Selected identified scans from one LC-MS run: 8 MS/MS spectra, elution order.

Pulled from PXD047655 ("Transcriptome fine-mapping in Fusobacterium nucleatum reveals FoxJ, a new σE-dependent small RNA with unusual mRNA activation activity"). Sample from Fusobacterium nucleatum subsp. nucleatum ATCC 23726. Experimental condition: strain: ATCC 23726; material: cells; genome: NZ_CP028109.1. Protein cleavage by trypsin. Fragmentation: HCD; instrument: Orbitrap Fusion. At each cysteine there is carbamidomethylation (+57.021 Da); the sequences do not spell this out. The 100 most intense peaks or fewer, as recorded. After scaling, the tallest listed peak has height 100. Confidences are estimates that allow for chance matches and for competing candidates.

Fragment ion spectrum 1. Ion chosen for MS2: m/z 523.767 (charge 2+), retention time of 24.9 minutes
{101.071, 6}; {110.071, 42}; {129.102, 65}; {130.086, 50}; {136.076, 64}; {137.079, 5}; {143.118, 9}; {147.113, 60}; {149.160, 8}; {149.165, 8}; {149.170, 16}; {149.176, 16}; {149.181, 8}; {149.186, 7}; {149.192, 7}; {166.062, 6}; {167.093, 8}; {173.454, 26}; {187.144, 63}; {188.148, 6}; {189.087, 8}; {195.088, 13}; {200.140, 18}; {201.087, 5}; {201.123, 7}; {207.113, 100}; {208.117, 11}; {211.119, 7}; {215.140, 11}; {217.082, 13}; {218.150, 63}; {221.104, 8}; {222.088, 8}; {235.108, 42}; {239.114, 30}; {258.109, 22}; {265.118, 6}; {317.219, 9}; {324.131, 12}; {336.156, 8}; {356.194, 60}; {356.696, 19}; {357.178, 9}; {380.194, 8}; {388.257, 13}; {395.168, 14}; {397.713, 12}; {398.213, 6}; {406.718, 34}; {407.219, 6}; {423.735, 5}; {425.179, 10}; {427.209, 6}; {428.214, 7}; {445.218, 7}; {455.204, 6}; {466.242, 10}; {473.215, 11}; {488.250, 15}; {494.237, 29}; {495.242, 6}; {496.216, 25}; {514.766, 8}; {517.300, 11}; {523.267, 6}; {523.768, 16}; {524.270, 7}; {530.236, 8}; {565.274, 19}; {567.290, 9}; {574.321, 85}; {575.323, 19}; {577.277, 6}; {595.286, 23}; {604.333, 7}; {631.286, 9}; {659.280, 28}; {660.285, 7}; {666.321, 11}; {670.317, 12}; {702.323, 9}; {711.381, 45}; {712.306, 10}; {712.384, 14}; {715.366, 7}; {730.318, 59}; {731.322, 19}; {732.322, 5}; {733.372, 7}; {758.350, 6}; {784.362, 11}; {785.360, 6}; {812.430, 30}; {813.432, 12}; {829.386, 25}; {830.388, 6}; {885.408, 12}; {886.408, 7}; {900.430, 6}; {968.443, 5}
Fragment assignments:
y1 +K 147.113
y2 +A 218.150
y3 +V 317.219
y4 +A 388.257
y5 +E 517.300
y6 +G 574.321
y7 +H 711.381
y7++ 356.194
y8 +T 812.430
y8++ 406.718
y9++ +Y 488.250
b2 +AY 235.108
b3 +T 336.156
b4 +H 473.215
b5 +G 530.236
b6 +E 659.280
b7 +A 730.318
b8 +V 829.386
b9 +A 900.430
y1-H2O 129.102
y1-NH3 130.086
y2-H2O 200.140
y2-NH3 201.123
y8-H2O++ 397.713
b4-H2O 455.204
b7-H2O 712.306
a2 207.113
a4 445.218
a6 631.286
a7 702.323
parent-H2O++ 514.766
parent++ 523.768
internal HG-CO 167.093
internal HG 195.088
internal EA 201.087
internal TH-CO 211.119
internal TH-H2O 221.104
internal TH 239.114
internal GEA 258.109
internal YT 265.118
internal HGE 324.131
internal GEAV 357.178
internal HGEA 395.168
internal THGE 425.179
imm. H 110.071
imm. Y 136.076
imm. Y 13C 137.079
a2 13C 208.117
y7++ 13C 356.696
y8-H2O++ 13C 398.213
y8++ 13C 407.219
parent++ 13C 524.270
y6 13C 575.323
b6 13C 660.285
y7 13C 712.384
b7 13C 731.322
b7 13C2 732.322
y8 13C 813.432
b8 13C 830.388
Likeliest peptide: AYTHGEAVAK
Est. probability: 99%

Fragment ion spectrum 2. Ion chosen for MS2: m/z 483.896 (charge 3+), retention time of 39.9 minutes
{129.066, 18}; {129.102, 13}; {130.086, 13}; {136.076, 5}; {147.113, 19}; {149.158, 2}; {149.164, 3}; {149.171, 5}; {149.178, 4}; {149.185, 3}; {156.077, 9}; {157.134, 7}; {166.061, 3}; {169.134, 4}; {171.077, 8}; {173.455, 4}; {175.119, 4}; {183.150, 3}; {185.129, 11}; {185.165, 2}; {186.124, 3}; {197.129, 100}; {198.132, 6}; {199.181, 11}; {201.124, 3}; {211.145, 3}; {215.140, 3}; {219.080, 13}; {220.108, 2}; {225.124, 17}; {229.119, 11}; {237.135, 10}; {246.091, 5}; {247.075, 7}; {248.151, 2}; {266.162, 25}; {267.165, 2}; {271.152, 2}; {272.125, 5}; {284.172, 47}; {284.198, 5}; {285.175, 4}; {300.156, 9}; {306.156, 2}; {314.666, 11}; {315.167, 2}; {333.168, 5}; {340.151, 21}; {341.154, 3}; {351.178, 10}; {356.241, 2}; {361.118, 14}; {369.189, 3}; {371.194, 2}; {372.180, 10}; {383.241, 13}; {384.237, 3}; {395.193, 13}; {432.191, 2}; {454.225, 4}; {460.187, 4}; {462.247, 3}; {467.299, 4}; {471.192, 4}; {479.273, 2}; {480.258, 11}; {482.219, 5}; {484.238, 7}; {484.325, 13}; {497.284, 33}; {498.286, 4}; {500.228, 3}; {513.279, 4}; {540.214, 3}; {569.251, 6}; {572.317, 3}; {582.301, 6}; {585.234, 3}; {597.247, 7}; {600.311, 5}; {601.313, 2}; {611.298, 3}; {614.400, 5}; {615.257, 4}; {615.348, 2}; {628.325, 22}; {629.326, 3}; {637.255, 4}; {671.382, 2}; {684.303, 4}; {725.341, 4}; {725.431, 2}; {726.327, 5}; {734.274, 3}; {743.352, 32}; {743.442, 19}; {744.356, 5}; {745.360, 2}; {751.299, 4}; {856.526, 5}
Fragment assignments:
y1 +R 175.119
y5 637.255
y6 +N 751.299
b2 +RN 271.152
b3 +L 384.237
b4 +E 513.279
b5 +S 600.311
y6-NH3 734.274
b5-H2O 582.301
a3 356.241
a5 572.317
parent++ 725.341
b5 13C 601.313
Likeliest peptide: RNLESVNGNCMR
Est. probability: 90%

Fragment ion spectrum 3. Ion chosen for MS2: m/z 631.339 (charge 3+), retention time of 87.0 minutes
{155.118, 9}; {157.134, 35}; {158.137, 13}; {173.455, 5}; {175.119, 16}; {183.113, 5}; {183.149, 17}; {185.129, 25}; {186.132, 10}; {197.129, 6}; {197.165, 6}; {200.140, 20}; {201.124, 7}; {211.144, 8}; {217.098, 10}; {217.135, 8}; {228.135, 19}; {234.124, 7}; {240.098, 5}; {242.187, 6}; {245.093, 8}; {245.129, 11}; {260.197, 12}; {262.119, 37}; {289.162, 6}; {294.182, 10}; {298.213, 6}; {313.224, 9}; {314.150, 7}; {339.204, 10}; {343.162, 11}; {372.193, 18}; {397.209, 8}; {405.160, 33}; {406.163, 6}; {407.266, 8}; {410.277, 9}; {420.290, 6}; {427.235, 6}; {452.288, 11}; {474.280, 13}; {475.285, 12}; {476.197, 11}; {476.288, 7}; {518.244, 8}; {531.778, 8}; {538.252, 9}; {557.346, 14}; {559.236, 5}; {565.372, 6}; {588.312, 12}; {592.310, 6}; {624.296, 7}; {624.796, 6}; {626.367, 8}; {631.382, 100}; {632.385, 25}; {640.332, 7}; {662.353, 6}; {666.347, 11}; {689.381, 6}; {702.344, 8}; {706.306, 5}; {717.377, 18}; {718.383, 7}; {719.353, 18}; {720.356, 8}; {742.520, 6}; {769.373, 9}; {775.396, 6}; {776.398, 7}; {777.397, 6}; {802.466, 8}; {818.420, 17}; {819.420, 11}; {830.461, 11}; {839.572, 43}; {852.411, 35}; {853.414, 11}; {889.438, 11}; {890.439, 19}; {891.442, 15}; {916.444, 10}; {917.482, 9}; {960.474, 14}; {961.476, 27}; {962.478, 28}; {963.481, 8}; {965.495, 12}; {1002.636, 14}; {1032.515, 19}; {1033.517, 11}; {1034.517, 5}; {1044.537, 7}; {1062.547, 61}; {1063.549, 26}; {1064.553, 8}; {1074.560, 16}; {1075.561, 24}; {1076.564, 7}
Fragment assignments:
y2 +FK 294.182
y4 +DE 538.252
y5 +K 666.347
y7 +GE 852.411
y8 +I 965.495
y9 +P 1062.547
y9++ 531.778
b2 +KI 242.187
b3 +A 313.224
b4 +P 410.277
b5 +F 557.346
b6 +C 717.377
b7 +I 830.461
y9-H2O 1044.537
b4-NH3++ 197.129
a6 689.381
a7 802.466
internal PIGE 397.209
internal PFC 405.160
internal APFC 476.197
internal PFCI 518.244
internal PIGEKD 640.332
internal PFC 13C 406.163
b6 13C 718.383
y7 13C 853.414
y9 13C 1063.549
y9 13C2 1064.553
Likeliest peptide: KIAPFCIPIGEKDEFK
Est. probability: 99%

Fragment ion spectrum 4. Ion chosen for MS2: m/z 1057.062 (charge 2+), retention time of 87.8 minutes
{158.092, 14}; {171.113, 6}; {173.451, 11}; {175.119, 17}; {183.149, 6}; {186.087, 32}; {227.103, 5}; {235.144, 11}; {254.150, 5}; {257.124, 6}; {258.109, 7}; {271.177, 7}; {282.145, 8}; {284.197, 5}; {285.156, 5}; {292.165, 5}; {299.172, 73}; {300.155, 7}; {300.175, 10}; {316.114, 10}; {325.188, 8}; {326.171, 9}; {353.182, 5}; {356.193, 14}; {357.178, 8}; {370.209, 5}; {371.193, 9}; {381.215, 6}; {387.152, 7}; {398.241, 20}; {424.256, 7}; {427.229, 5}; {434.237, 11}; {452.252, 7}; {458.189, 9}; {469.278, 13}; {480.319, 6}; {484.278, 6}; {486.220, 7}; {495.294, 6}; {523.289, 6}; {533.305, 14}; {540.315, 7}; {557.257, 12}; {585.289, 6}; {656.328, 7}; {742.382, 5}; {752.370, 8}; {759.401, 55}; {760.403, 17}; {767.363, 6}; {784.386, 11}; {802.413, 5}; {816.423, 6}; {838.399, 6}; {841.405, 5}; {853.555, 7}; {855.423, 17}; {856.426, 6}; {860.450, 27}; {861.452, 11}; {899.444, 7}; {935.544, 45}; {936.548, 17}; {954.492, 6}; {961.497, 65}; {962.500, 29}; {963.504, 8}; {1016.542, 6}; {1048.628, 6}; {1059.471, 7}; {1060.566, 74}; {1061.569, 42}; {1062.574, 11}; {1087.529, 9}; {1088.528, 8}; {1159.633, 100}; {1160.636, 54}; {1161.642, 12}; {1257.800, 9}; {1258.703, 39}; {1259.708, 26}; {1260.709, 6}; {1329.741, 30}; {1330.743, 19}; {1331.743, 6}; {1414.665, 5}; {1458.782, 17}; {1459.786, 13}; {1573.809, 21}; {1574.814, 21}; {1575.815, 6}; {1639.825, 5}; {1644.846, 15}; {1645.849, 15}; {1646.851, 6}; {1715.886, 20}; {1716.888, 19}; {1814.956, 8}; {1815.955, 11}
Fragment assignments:
y1 +R 175.119
y4 +SAT 434.237
y5 +V 533.305
y7 +PE 759.401
y8 +T 860.450
y9 +T 961.497
y10 +V 1060.566
y11 +V 1159.633
y12 +V 1258.703
y13 +A 1329.741
y14 +E 1458.782
y15 +D 1573.809
y16 +A 1644.846
y17 +A 1715.886
y18 +V 1814.956
b2 +NA 186.087
b3 +I 299.172
b4 +V 398.241
b5 +A 469.278
b6 +A 540.315
b8 +DE 784.386
b9 +A 855.423
b10 +V 954.492
y7-NH3 742.382
b3-NH3 282.145
b4-NH3 381.215
b5-NH3 452.252
b6-NH3 523.289
b8-NH3 767.363
b9-NH3 838.399
a2 158.092
a3 271.177
internal VA 171.113
internal PE 227.103
internal AAD 258.109
internal AIV 284.197
internal EAV 300.155
internal ADE 316.114
internal PEV 326.171
internal VAAD 357.178
internal AADE 387.152
internal PEVSAT 585.289
b3 13C 300.175
y7 13C 760.403
b9 13C 856.426
y8 13C 861.452
y9 13C 962.500
y9 13C2 963.504
y10 13C 1061.569
y10 13C2 1062.574
y11 13C 1160.636
y11 13C2 1161.642
y12 13C 1259.708
y12 13C2 1260.709
y13 13C 1330.743
y13 13C2 1331.743
y14 13C 1459.786
y15 13C 1574.814
y15 13C2 1575.815
y16 13C 1645.849
y16 13C2 1646.851
y17 13C 1716.888
y18 13C 1815.955
Likeliest peptide: NAIVAADEAVVVTTPEVSATR
Est. probability: 99%

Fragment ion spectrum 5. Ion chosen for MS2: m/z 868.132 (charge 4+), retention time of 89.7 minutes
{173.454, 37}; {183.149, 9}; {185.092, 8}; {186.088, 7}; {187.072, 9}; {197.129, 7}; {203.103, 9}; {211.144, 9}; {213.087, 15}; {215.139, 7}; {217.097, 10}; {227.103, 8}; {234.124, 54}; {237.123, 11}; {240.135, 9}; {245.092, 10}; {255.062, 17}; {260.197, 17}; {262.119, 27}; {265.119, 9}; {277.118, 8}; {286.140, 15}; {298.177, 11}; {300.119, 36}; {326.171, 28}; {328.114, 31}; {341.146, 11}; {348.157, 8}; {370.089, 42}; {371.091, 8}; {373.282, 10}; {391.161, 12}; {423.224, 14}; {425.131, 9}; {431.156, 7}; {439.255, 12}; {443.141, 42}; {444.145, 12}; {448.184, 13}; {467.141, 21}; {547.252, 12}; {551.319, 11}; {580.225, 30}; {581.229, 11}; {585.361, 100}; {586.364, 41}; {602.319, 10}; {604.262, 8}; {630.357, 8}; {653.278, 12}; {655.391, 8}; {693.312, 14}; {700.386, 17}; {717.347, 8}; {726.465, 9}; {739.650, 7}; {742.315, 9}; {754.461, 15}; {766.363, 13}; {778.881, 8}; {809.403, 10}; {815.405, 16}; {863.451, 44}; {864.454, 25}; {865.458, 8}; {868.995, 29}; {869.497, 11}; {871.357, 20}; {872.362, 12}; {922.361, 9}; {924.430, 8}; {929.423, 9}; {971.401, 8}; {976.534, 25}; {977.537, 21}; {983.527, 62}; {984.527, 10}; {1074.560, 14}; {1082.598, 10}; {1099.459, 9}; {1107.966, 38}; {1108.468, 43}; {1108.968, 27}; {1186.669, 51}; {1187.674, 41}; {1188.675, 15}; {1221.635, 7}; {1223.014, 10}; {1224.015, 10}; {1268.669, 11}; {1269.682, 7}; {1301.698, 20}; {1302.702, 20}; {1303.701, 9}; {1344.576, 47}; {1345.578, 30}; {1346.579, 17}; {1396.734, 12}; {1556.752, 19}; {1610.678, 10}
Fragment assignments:
y3 +FEK 423.224
y4 +K 551.319
y6 +EE 809.403
y7 +D 924.430
y10 +PCY 1344.576
y12 +HE 1610.678
y17++ 1107.966
y19++ +TE 1223.014
b2 +NF 262.119
b3 +E 391.161
b4 +G 448.184
b5 +V 547.252
y17-NH3++ 1099.459
b2-NH3 245.092
b4-NH3 431.156
a2 234.124
internal EGV 286.140
internal PEN 341.146
internal PENYTH 742.315
y17++ 13C 1108.468
y17++ 13C2 1108.968
y10 13C 1345.578
y10 13C2 1346.579
Likeliest peptide: NFEGVITTYTEPENYTHEPCYDEEKFEK
Est. probability: 90%
Probably mixed in: KIVGAWVPGQADNLLR, charge 2, m/z 868.99; its peaks: y5 630.357, b6 655.391, b7 754.461, y9 983.527, y10 1082.598, y11 1268.669, y13 1396.734

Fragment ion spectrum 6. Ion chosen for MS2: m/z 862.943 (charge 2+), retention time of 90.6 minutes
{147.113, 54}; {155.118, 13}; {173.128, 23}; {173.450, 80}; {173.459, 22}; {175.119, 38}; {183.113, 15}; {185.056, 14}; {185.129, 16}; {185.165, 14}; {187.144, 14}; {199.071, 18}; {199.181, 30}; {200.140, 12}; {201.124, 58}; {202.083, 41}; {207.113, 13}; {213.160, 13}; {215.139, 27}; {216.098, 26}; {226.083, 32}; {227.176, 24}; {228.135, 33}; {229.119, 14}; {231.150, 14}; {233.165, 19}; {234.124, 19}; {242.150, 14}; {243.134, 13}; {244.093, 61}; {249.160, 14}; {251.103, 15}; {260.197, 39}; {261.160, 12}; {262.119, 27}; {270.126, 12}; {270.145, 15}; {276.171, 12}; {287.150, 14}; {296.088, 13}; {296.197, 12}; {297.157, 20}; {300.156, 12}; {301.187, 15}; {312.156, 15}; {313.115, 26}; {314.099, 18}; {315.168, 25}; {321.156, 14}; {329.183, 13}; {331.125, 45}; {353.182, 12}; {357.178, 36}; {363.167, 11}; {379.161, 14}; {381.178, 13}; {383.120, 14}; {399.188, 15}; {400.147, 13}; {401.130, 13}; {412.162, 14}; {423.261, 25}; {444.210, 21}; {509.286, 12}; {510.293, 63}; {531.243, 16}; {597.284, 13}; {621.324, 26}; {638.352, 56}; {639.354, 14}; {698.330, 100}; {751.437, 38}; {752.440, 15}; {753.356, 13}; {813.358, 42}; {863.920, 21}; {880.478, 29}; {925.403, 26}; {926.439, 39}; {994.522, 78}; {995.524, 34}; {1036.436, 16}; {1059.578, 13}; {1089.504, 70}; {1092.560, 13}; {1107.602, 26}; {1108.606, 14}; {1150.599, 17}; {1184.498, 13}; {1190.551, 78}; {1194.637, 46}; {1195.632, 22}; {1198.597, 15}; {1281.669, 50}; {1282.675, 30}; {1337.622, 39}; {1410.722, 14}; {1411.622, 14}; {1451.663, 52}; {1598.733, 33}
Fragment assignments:
y1 +K 147.113
y2 +I 260.197
y3 +Y 423.261
y4 +S 510.293
y5 +Q 638.352
y6 +I 751.437
y7 +E 880.478
y8 +N 994.522
y9 +I 1107.602
y10 +S 1194.637
y11 +S 1281.669
y12 +E 1410.722
b2 +LS 201.124
b3 +N 315.168
b4 +E 444.210
b5 +S 531.243
y5-NH3 621.324
b2-H2O 183.113
b3-H2O 297.157
a2 173.128
internal SNE-H2O 313.115
internal IQS 329.183
internal SNE 331.125
internal INE 357.178
internal QSY 379.161
y5 13C 639.354
y6 13C 752.440
y8 13C 995.524
y9 13C 1108.606
y10 13C 1195.632
y11 13C 1282.675
Likeliest peptide: LSNESSINEIQSYIK
Est. probability: 99%

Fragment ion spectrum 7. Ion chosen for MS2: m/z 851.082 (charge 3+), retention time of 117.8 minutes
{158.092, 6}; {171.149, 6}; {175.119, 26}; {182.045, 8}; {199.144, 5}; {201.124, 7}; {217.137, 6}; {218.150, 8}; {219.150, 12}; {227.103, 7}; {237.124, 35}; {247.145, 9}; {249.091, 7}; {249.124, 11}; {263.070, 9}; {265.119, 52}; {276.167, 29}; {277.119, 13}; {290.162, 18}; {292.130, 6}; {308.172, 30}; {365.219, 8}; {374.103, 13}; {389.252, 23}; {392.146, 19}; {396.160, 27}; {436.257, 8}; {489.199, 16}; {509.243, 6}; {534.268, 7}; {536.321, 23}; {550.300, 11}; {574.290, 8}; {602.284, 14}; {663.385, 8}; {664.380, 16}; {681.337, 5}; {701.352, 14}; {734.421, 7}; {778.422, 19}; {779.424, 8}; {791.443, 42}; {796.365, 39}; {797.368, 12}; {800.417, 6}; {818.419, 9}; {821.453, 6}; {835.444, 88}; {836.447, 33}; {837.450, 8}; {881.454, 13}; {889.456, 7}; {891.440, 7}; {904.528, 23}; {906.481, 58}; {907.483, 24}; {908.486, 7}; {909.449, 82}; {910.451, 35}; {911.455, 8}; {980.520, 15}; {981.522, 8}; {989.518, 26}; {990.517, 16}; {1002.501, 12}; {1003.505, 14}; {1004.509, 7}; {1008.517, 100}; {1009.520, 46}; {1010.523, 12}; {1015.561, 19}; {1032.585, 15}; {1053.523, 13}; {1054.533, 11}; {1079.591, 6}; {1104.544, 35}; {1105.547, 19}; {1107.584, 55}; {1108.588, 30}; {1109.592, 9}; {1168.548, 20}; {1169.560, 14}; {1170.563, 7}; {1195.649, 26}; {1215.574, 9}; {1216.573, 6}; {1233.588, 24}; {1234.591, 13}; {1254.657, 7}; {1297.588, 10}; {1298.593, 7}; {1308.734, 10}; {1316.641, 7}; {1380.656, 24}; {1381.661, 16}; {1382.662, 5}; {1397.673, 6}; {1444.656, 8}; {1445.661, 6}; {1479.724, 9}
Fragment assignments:
y1 +R 175.119
y2 +T 276.167
y3 +L 389.252
y4 +F 536.321
y5 +Q 664.380
y6 +N 778.422
y7 +G 835.444
y8 +A 906.481
y9 +M[Oxidation] 1053.523
y10 +D 1168.548
y11 +E 1297.588
y12 +F 1444.656
b3 +GIH 308.172
b5 +PE 534.268
b6 +F 681.337
b7 +D 796.365
b8 +L 909.449
b9 +V 1008.517
b10 +V 1107.584
b11 +F 1254.657
y1-NH3 158.092
y7-NH3 818.419
y8-NH3 889.456
y9-CH4SO 989.518
y10-CH4SO 1104.544
y11-CH4SO 1233.588
y12-CH4SO 1380.656
y13-CH4SO 1479.724
b3-H2O 290.162
b8-H2O 891.440
a8 881.454
a9 980.520
a10 1079.591
internal VV-CO 171.149
internal VV 199.144
internal VF-CO 219.150
internal PE 227.103
internal VF 247.145
internal EF-CO 249.124
internal DM[Oxidation] 263.070
internal EF 277.119
internal EFD 392.146
internal PEFD 489.199
internal PEFDL 602.284
internal PEFDLV 701.352
y6 13C 779.424
b7 13C 797.368
y7 13C 836.447
y7 13C2 837.450
y8 13C 907.483
y8 13C2 908.486
b8 13C 910.451
b8 13C2 911.455
a9 13C 981.522
y9-CH4SO 13C 990.517
b9 13C 1009.520
b9 13C2 1010.523
y9 13C 1054.533
y10-CH4SO 13C 1105.547
b10 13C 1108.588
b10 13C2 1109.592
y10 13C 1169.560
y10 13C2 1170.563
y11-CH4SO 13C 1234.591
y11 13C 1298.593
y12-CH4SO 13C 1381.661
y12-CH4SO 13C2 1382.662
y12 13C 1445.661
Likeliest peptide: GIHPEFDLVVFEDM[Oxidation]AGNQFLTR
Est. probability: 99%

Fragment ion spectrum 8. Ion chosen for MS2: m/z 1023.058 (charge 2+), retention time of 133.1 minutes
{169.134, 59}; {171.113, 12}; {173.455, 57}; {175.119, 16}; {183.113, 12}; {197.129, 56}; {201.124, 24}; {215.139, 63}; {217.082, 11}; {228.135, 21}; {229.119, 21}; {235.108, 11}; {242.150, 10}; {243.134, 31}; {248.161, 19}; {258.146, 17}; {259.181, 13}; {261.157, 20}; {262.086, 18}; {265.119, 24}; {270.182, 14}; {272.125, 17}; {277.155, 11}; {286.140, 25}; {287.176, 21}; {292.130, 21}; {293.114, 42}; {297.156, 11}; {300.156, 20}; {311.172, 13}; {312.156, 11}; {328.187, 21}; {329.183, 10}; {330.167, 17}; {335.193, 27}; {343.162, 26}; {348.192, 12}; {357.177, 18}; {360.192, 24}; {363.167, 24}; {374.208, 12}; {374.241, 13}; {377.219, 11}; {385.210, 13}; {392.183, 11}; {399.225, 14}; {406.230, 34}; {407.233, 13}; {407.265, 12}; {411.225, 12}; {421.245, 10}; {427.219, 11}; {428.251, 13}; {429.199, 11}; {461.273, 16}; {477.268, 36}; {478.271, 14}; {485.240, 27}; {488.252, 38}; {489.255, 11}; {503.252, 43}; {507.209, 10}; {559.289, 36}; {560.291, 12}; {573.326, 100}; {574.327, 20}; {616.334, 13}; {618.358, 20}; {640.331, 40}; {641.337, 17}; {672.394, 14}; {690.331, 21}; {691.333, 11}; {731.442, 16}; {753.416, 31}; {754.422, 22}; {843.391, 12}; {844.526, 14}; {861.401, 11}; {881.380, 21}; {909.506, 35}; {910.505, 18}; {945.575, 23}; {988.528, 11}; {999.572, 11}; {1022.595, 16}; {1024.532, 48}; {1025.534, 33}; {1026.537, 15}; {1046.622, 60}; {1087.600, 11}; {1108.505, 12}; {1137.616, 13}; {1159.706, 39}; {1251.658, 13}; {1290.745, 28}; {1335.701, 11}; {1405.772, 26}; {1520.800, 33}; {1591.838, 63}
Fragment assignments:
y5 573.326
y6 +V 672.394
y9 +VDI 999.572
b2 +YE 293.114
b3 +V 392.183
b4 +D 507.209
y2-H2O 258.146
a2 265.119
y5 13C 574.327
Likeliest peptide: YEVDLAELIVDIVPSIEK
Est. probability: 90%
Probably mixed in: VANGIADDMLTTIISAVSVR, charge 2, m/z 1023.55; its peaks: b2 171.113, y1 175.119, y6 618.358, y7 731.442, y8 844.526, y9 945.575, y10 1046.622, y11 1159.706, y12 1290.745, y13 1405.772, y14 1520.800, y15 1591.838